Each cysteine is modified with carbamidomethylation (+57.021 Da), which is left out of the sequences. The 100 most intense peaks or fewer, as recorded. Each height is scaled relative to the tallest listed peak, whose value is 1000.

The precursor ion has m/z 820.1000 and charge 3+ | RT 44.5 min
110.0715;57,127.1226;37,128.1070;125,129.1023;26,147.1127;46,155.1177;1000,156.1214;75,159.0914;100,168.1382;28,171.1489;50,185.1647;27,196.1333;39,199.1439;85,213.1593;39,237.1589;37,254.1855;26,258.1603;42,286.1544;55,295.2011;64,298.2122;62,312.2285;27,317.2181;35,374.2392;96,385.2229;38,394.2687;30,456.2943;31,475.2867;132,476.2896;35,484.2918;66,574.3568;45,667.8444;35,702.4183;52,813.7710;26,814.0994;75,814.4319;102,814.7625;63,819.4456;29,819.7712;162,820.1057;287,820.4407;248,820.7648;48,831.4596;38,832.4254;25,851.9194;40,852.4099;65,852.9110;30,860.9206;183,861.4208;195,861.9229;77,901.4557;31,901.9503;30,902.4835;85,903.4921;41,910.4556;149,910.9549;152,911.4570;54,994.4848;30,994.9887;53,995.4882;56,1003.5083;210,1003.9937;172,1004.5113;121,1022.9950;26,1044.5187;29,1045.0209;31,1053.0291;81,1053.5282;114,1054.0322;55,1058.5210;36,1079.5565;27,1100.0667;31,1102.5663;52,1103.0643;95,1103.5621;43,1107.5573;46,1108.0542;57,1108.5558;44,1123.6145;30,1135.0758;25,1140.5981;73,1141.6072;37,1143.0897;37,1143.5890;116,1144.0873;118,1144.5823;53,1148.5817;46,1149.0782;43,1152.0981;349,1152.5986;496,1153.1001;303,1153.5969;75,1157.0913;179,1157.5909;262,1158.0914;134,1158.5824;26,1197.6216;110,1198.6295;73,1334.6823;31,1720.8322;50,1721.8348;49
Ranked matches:
1. [+42.0106]-IVVVWVGTNNHGHTAEQVTGGIK	secure
Elemental formula: C109H172N32O33
Calculated monoisotopic mass: 2457.2765 Da
From protein: Platelet-activating factor acetylhydrolase IB subunit alpha1 (PAFAH1B3, Q15102)
Position in protein: 96-118
Measured neutral mass: 2457.278 Da
Residues whose order the peaks leave open: V4-W5, G7-N10, H13-T14, G21-I22
Annotated peaks:
110.0715 → imm H
128.1070 → a1
129.1023 → y1-H2O
147.1127 → y1
159.0914 → imm W
171.1489 → int. VV-CO
199.1439 → int. VV
237.1589 → b2-H2O
258.1603 → int. VW-CO
286.1544 → int. VW
298.2122 → int. VVV
317.2181 → y3
374.2392 → y4
385.2229 → int. VVW
475.2867 → y5
476.2896 → y5 isotope
484.2918 → int. VVVW
574.3568 → y6
667.8444 → y13++
702.4183 → y7
814.0994 → precursor-H2O+++
814.4319 → precursor-H2O+++ isotope
814.7625 → precursor-H2O+++ 2nd isotope
831.4596 → y8
851.9194 → y17-H2O++
852.4099 → y17-NH3++
852.9110 → y17-NH3++ isotope
860.9206 → y17++
861.4208 → y17++ isotope
861.9229 → y17++ 2nd isotope
901.4557 → y18-H2O++
901.9503 → y18-H2O++ isotope
902.4835 → y9
903.4921 → y9 isotope
910.4556 → y18++
910.9549 → y18++ isotope
911.4570 → y18++ 2nd isotope
994.4848 → y19-H2O++
994.9887 → y19-NH3++
995.4882 → y19-NH3++ isotope
1044.5187 → y20-NH3++
1045.0209 → y20-NH3++ isotope
1053.0291 → y20++
1053.5282 → y20++ isotope
1054.0322 → y20++ 2nd isotope
1102.5663 → y21++
1103.0643 → y21++ isotope
1103.5621 → y21++ 2nd isotope
1140.5981 → y11
1141.6072 → y11 isotope
1143.0897 → y22-H2O++
1143.5890 → y22-NH3++
1144.0873 → y22-NH3++ isotope
1144.5823 → y22-NH3++ 2nd isotope
1152.0981 → y22++
1152.5986 → y22++ isotope
1153.1001 → y22++ 2nd isotope
1153.5969 → y22++ 3rd isotope
1197.6216 → y12
1198.6295 → y12 isotope
1334.6823 → y13
1720.8322 → y17
1721.8348 → y17 isotope

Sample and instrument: The specimen is from Homo sapiens. Protease used: trypsin. Acquired with HCD fragmentation.